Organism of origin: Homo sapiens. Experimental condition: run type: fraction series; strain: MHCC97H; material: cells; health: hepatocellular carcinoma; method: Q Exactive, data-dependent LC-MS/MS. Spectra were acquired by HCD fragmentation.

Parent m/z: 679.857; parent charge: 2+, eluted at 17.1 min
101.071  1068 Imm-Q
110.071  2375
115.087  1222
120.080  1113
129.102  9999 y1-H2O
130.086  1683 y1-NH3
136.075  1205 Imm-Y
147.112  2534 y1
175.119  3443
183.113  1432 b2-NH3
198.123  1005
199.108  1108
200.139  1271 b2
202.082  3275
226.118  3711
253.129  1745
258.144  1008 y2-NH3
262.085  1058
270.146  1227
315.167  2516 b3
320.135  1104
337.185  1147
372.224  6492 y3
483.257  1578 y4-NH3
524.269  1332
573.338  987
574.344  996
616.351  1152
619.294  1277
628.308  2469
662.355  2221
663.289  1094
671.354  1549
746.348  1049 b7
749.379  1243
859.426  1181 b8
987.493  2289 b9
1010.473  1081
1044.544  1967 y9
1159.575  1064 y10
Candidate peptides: {"KAN[+0.9840]GPNYIQPQK": 0.99}
Mods: deamidation on N3
Formula: C60H95N17O19
Monoisotopic mass: 1357.6990 Da
Intensity explained: 50%
Observed mass: 1357.699 Da